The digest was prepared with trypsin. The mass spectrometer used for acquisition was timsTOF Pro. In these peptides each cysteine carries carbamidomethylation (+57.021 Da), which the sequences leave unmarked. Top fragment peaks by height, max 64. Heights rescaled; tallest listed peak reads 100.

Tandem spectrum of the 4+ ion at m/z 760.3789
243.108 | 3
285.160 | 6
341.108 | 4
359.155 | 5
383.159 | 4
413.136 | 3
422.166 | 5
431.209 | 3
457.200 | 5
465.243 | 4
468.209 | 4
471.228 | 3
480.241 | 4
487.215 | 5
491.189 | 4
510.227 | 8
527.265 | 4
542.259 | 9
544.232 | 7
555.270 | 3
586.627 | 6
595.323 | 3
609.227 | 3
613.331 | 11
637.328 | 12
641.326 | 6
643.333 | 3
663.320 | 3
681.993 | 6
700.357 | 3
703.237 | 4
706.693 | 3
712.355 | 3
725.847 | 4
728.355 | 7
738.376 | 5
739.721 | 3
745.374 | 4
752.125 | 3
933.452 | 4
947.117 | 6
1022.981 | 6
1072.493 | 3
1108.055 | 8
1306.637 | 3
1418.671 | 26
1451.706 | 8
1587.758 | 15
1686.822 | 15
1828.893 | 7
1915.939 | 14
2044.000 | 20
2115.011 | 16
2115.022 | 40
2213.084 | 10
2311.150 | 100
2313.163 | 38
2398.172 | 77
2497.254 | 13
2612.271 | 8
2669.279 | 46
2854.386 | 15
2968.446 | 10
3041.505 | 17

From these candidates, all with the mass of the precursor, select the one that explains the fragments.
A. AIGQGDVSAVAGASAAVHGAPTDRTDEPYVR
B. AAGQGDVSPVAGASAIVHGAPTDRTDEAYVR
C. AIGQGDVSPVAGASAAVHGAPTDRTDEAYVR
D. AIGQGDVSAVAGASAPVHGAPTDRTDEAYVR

Candidate C.

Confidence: 98%
Identified fragments: int. GQG (243.108), int. GDVS (359.155), b(6) (542.259), y(16)^3 (586.627), a(7) (613.331), y(5) (637.328), b(7) (641.326), y(20)^3 (681.993), y(13)^2 (725.847), b(8) (728.355), y(26)^2 (1306.637), y(29)-18^2 (1418.671), y(14) (1587.758), y(15) (1686.822), y(17) (1828.893), y(18) (1915.939), y(20) (2044.000), y(21) (2115.022), y(23) (2311.150), y(24) (2398.172), y(25) (2497.254), y(26) (2612.271), y(27) (2669.279), y(29) (2854.386)